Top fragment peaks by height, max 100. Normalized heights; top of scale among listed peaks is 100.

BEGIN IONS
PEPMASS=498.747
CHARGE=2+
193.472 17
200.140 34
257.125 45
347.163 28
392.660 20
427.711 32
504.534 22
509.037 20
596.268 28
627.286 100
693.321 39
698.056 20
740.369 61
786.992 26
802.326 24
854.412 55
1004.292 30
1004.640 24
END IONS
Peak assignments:
- 627.286: y5
- 740.369: y6 +I
- 854.412: y7 +N
- 427.711: y7++
- 257.125: b3 +AAN
- 693.321: b7
ID: AANIEGHER (very strong)
PTMs: none | Calculated monoisotopic mass: 995.4785 Da | Intensity explained: 53% | Bonds covered: 4 of 8 | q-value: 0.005 | From protein: 5'-3' exoribonuclease 1 (XRN1, P22147) | Location: 1131-1139 | Protein's organism: Saccharomyces cerevisiae | Order not fixed by the main ion series: E5-H7, E8-R9

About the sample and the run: The sample was taken from Saccharomyces cerevisiae. Recorded for this sample: material: affinity pull-down eluate. Digestion: trypsin. For these measurements the instrument was Orbitrap Fusion Lumos. The peak lists were processed by MaxQuant, which moves fragments of known charge to their 1+ m/z.